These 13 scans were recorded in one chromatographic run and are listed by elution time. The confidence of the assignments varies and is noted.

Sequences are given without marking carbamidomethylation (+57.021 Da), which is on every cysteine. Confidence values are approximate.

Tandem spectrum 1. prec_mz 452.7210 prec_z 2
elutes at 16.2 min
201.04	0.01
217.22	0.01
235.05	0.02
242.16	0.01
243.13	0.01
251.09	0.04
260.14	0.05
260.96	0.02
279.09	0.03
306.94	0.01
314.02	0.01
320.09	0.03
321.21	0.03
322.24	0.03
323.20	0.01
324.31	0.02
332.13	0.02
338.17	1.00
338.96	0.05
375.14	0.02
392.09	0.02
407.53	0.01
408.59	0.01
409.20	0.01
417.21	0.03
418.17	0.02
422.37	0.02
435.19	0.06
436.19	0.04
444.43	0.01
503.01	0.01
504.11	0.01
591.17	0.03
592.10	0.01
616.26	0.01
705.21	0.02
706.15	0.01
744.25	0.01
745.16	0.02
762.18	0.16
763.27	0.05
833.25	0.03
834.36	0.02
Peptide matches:
1. AAGNSEDLK [0.98]
Theoretical neutral mass: 903.4298 Da | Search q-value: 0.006 | Organism: Bacillus subtilis
Identified fragments: 762.18: y7; 763.27: y7 M+1; 260.14: y2; 833.25: y8; 591.17: y5; 417.21: y8^2; 375.14: y3; 705.21: y6; 834.36: y8 M+1; 706.15: y6 M+1; 592.10: y5 M+1

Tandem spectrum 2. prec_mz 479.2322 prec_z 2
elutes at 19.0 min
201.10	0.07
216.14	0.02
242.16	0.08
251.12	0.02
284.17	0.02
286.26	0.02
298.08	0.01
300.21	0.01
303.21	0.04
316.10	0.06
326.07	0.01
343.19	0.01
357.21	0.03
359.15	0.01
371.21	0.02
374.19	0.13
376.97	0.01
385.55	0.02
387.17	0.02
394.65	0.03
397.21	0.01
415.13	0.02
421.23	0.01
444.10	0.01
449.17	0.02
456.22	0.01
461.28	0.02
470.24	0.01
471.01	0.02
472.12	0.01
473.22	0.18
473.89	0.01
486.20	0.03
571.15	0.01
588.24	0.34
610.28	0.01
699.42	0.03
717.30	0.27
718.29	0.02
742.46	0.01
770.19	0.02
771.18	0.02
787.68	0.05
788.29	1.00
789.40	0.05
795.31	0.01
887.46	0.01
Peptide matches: unknown

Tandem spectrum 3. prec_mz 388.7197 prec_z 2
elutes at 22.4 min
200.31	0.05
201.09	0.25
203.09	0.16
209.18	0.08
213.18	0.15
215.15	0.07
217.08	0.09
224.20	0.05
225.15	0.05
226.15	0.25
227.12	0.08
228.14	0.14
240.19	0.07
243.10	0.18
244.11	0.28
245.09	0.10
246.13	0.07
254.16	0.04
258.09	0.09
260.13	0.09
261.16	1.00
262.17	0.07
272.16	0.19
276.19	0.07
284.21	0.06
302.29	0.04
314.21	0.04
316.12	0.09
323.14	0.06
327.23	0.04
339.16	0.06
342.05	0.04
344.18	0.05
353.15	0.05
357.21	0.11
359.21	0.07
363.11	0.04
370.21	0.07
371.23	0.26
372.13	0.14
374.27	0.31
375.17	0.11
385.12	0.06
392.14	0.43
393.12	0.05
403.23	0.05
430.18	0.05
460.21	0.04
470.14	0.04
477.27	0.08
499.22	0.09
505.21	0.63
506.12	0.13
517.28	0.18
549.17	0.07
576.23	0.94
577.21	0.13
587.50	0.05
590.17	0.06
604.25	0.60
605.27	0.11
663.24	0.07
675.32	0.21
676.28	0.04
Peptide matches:
1. TVAMINK [0.80]
2. TAVLMNK [0.10]
Another sequence also explains some of the peaks.
Identified fragments (first sequence): 261.16: y2; 576.23: y5; 505.21: y4; 374.27: y3; 244.11: a3 or y2-NH3; 201.09: b2; 675.32: y6; 272.16: b3; 243.10: y2-H2O; 577.21: y5 M+1; 506.12: y4 M+1; 375.17: y3 M+1; 357.21: y3-NH3; 385.12: b4-H2O; 403.23: b4; 676.28: y6 M+1; 254.16: b3-H2O

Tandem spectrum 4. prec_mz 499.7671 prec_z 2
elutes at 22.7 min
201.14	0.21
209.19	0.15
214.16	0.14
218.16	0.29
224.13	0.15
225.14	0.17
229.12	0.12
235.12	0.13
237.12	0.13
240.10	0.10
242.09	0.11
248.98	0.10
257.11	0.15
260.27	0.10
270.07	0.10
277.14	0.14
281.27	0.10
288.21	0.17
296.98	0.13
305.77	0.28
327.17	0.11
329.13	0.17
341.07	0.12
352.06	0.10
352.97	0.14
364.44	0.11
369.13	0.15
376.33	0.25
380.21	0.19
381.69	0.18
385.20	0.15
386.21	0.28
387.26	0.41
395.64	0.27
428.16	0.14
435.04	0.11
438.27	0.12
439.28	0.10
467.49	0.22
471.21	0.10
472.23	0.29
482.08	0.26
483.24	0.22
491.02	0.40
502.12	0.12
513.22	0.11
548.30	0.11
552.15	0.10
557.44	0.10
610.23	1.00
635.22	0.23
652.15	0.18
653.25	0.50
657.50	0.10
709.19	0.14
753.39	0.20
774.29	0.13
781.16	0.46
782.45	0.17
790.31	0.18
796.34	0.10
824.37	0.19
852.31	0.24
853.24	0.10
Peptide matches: unidentified

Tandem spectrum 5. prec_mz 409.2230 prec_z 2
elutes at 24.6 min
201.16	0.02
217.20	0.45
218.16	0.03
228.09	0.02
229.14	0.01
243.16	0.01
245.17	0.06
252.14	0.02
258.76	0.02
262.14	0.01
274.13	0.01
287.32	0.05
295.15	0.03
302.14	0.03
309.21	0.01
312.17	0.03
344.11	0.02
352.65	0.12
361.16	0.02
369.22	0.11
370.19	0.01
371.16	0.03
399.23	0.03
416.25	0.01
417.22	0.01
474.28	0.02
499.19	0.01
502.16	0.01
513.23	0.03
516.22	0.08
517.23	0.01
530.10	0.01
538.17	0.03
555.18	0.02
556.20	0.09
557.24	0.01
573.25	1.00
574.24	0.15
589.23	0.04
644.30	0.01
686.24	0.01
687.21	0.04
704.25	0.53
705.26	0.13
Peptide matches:
1. LDDIVSR [0.80]
Identified fragments: 704.25: y6; 705.26: y6 M+1; 352.65: y6^2; 556.20: b5; 589.23: y5; 687.21: y6-NH3; 538.17: b5-H2O; 295.15: y5^2; 474.28: y4; 361.16: y3; 557.24: b5 M+1

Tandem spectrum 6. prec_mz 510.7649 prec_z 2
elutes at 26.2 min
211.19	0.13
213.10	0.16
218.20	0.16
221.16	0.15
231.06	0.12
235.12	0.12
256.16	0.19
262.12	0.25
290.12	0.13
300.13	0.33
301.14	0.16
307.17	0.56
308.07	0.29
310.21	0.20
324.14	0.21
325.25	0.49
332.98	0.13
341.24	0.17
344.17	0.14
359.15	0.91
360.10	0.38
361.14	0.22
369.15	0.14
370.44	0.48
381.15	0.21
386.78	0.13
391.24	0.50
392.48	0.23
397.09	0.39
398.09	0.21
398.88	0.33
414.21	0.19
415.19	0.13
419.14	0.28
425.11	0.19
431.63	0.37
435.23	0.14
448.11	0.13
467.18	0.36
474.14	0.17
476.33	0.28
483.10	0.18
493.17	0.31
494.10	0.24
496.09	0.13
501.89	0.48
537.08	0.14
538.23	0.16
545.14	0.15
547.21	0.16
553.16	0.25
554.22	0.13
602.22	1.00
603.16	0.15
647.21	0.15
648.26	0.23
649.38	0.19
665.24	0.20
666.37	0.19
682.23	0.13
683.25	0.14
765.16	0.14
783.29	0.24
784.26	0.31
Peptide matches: no peptide assigned

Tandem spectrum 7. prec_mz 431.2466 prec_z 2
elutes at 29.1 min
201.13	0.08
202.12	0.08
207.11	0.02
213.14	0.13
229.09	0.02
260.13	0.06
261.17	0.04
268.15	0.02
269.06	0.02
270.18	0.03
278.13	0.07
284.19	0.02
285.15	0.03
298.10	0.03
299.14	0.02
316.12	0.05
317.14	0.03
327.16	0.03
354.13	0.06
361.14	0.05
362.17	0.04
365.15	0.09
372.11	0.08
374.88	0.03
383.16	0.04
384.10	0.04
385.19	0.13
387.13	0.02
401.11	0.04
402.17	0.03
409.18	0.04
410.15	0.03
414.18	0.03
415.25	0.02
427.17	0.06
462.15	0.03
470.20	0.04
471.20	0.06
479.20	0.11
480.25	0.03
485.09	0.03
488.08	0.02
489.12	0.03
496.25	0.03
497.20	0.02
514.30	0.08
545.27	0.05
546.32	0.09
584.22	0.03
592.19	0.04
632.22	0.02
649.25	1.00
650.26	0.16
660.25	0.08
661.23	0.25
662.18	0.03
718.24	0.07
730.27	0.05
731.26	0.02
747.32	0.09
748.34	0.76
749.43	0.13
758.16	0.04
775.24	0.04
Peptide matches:
1. IVGINSMK [0.95]
Theoretical neutral mass: 860.4790 Da | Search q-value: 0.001 | Organism: Bacillus subtilis
Identified fragments: 649.25: y6; 748.34: y7; 650.26: y6 M+1; 749.43: y7 M+1; 213.14: b2; 479.20: y4; 365.15: y3; 278.13: y2; 260.13: y2-H2O; 383.16: b4; 592.19: y5; 270.18: b3; 462.15: y4-NH3; 584.22: b6

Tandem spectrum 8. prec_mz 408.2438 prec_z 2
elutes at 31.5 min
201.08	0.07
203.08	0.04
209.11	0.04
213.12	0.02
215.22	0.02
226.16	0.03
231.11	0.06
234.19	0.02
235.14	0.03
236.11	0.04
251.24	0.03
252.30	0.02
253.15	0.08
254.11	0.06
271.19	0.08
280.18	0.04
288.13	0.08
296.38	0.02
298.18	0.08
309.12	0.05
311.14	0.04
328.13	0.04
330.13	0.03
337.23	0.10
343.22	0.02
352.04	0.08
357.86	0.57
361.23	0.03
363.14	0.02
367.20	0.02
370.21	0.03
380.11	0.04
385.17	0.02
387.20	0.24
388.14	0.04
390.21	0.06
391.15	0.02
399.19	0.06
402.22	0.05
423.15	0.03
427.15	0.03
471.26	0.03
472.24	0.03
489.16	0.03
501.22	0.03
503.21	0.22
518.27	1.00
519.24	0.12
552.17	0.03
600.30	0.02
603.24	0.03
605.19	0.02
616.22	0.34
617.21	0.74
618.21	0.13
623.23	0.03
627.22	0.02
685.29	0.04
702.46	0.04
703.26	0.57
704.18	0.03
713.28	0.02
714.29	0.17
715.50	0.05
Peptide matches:
1. TPVMVIR [0.95]
Theoretical neutral mass: 814.4735 Da | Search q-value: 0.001 | Organism: Bacillus subtilis
Identified fragments: 518.27: y4; 617.21: y5; 357.86: y6^2; 387.20: y3; 714.29: y6; 618.21: y5 M+1; 519.24: y4 M+1; 288.13: y2; 298.18: b3; 271.19: y2-NH3; 280.18: b3-H2O; 388.14: y3 M+1; 370.21: y3-NH3; 501.22: y4-NH3; 600.30: y5-NH3

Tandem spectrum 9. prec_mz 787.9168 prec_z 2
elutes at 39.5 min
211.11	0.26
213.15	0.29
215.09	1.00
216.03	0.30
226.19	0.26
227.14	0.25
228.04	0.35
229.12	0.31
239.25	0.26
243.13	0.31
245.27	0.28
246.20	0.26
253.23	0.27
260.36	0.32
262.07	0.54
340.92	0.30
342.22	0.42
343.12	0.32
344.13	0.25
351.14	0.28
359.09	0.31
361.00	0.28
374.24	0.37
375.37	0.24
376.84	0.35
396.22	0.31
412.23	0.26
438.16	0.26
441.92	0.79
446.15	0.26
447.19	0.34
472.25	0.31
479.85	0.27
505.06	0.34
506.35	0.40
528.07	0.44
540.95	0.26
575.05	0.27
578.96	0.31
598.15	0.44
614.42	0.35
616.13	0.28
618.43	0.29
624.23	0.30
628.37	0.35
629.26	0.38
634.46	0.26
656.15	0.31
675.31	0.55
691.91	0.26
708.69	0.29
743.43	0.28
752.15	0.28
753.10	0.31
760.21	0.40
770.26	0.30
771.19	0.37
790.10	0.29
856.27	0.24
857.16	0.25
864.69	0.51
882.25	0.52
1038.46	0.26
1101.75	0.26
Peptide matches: unassigned

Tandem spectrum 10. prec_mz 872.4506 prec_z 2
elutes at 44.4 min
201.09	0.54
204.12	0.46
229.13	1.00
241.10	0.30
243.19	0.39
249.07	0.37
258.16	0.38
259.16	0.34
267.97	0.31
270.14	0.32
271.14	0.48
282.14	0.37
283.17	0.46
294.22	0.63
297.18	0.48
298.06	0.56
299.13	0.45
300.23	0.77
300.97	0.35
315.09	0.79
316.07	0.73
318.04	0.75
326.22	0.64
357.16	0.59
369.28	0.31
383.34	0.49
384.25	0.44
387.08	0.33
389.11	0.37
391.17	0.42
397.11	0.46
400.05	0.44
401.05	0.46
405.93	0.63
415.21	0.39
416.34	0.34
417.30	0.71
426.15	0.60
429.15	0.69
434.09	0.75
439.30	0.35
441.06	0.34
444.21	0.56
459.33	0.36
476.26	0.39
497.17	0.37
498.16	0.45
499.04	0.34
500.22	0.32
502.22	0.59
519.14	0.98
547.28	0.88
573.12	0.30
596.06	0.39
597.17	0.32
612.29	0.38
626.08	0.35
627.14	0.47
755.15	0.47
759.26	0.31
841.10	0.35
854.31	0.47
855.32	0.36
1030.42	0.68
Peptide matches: unknown

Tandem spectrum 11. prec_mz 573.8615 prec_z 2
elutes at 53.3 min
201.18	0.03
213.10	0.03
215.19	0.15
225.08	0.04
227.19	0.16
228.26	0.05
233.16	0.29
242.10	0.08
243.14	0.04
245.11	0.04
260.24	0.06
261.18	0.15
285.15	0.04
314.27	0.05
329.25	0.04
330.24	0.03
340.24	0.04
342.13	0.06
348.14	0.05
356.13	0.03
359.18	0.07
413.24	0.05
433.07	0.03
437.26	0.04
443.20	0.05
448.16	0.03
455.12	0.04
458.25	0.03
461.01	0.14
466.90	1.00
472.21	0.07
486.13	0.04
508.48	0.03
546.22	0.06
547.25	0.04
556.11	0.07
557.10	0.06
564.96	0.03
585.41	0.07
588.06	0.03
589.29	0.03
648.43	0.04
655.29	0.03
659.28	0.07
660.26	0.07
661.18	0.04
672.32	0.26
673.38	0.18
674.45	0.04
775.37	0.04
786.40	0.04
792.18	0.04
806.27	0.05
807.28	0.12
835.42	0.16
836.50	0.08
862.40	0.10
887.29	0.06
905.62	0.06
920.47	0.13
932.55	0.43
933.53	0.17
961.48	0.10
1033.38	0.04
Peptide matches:
1. TIPYSLLVLK [0.98]
Theoretical neutral mass: 1145.7060 Da | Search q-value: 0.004 | Organism: Bacillus subtilis
Identified fragments: 466.90: y8^2; 932.55: y8; 672.32: y6; 933.53: y8 M+1; 835.42: y7; 215.19: b2; 836.50: y7 M+1; 242.10: y2-H2O; 359.18: y3; 585.41: y5; 472.21: y4; 260.24: y2; 342.13: y3-NH3; 655.29: y6-NH3

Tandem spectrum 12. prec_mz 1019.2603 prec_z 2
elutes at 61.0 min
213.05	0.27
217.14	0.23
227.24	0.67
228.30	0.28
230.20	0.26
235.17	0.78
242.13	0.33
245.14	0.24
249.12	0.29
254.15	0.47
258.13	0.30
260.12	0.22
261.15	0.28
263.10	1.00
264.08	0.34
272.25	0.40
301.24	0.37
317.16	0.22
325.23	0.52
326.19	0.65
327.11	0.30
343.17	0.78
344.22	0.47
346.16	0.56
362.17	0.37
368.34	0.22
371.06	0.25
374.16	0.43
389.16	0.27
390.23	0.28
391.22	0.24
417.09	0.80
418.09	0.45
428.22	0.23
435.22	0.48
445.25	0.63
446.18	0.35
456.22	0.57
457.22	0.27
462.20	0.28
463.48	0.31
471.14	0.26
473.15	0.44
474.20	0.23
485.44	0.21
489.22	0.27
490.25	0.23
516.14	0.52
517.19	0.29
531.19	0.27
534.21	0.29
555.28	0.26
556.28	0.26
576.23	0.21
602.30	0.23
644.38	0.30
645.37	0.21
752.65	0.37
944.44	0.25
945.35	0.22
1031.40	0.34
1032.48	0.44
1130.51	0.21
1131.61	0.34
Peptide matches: none found

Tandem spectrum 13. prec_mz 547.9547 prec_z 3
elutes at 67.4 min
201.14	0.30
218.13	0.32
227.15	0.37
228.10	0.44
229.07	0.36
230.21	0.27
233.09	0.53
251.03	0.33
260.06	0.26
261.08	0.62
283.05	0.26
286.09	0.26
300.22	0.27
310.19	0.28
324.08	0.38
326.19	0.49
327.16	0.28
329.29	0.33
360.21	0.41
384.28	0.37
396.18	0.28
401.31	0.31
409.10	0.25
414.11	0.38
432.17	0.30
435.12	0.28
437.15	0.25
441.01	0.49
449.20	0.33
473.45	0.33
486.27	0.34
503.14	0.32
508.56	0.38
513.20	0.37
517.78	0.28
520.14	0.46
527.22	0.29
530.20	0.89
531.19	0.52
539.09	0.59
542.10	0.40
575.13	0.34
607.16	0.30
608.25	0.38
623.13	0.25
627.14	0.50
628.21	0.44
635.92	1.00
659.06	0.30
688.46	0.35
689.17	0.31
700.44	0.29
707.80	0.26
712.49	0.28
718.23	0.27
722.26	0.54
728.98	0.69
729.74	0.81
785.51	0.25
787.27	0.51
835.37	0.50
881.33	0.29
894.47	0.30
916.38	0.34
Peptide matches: no confident match

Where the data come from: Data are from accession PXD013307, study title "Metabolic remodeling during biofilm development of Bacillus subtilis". Derived from Bacillus subtilis subsp. subtilis NCIB 3610 = ATCC 6051 = DSM 10. Experimental condition: strain: NCIB 3610; material: pellicle biofilm cells; time: 28 h. Proteins were subjected to digestion with trypsin. Fragmentation by HCD. The fragment scans are low resolution (about ±0.5 m/z).